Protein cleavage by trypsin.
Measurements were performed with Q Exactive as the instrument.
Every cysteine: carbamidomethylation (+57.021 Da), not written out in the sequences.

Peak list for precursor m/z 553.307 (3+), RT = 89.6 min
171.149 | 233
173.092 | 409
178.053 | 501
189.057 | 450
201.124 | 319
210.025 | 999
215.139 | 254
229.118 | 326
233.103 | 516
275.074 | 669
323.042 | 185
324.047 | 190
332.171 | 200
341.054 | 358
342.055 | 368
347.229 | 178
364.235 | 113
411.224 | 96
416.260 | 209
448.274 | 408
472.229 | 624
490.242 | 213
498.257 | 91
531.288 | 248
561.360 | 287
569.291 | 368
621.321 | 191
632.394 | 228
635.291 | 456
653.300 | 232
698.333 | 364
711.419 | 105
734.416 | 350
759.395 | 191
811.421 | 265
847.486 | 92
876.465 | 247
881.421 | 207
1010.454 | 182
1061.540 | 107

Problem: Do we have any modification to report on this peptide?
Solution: None.

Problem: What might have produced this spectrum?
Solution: YTKLDLLIEASYTK (confident, 99%)

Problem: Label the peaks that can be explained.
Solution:
411.224 y3
498.257 y4
569.291 y5
621.321 b5
698.333 y6
734.416 b6
811.421 y7
847.486 b7

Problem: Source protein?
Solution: Complement C5 isoform X1 (c5, A0A1S3PRG9), residues 1321 to 1334.

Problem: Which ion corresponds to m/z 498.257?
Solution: m/z 498.257 is y4: the last 4 residues (SYTK), charge 1+.

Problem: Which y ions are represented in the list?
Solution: y3, y4, y5, y6 and y7.